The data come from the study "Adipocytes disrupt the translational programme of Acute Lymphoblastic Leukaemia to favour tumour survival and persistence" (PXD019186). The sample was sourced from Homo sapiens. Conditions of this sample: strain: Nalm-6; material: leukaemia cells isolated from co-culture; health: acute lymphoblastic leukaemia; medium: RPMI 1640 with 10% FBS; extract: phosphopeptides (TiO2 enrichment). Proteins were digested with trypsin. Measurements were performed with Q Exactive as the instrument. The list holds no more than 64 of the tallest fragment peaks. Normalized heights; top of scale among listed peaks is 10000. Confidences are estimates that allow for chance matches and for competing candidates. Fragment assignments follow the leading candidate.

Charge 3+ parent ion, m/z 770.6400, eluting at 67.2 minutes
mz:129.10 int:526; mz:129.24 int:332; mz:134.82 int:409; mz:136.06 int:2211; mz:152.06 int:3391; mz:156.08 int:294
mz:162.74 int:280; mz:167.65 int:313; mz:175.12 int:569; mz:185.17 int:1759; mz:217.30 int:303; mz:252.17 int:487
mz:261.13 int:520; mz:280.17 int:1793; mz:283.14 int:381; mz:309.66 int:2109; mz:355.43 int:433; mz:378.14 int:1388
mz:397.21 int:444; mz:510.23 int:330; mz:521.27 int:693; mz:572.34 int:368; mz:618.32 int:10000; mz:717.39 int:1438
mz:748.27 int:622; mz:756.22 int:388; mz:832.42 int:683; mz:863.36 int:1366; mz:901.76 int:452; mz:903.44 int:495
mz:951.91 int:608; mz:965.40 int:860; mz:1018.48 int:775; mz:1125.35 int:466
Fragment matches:
y(1) 175.12
a(2) 185.17
y(6)++ 309.66
b(4)-H3PO4 397.21
y(5) 521.27
y(6) 618.32
y(7) 717.39
b(13)-H3PO4++ 748.27
y(8) 832.42
y(10) 1018.48
Likeliest peptide: VLS(+79.97)DS(+79.97)EDEEKDADVPGTSTR
How sure: fairly confident
Modified residues: phosphorylation on S3 and phosphorylation on S5; Molecular formula: C86H142N24O46P2; Precursor error: -0.2 ppm; Bonds covered: 6 of 19; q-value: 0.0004; Protein: PH-interacting protein (PHIP, Q8WWQ0); Position in protein: 1279-1298; Protein's organism: Homo sapiens; Observed mass: 2308.898 Da; Residues whose order the peaks leave open: V1-K10, D11-A12, G16-T19